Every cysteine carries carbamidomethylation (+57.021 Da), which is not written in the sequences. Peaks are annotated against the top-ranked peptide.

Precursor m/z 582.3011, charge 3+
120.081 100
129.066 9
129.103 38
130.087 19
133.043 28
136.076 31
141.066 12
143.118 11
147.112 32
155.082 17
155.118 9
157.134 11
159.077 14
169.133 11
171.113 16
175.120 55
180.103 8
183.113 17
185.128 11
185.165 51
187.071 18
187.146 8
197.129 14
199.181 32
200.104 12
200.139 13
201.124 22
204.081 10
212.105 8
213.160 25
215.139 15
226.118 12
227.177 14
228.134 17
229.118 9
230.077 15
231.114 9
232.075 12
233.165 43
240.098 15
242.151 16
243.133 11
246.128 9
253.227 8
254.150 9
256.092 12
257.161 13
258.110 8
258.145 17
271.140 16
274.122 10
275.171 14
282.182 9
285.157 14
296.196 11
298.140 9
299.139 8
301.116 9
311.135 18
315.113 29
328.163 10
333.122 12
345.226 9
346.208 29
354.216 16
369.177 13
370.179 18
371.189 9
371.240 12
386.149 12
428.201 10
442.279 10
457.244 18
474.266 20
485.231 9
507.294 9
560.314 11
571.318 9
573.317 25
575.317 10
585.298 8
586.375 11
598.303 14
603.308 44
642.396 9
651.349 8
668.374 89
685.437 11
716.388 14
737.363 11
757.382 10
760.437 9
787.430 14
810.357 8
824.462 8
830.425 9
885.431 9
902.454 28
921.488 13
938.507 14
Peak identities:
147.112,y1 +K
275.171,y2 +Q
346.208,y3 +A
474.266,y4 +Q
603.308,y5 +E
716.388,y6 +I
830.425,y7 +N
213.160,b2 +VL
129.103,y1-H2O
130.087,y1-NH3
257.161,y2-H2O
258.145,y2-NH3
457.244,y4-NH3
585.298,y5-H2O
598.303,b6-H2O
185.165,a2
133.043,immonium C(cam)
Top hit: VLCATALGENIEQAQK
Confidence: 99%
Close rivals: none close
Modified residues: only the fixed ones | Molecular formula: C73H125N21O26S | Theoretical neutral mass: 1743.8825 Da | Share of listed intensity explained: 23% | From protein: Phosphoribosylamine--glycine ligase (purD, B4EYT3) | Location: 384-399 | Taxon: Proteus mirabilis | Measured neutral mass: 1743.881 Da | Order not fixed by the main ion series: V1-L2, C3-E9

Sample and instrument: The study covers Candida albicans and Proteus mirabilis HI4320. Proteolysis was carried out with trypsin. Data acquired on Q Exactive HF.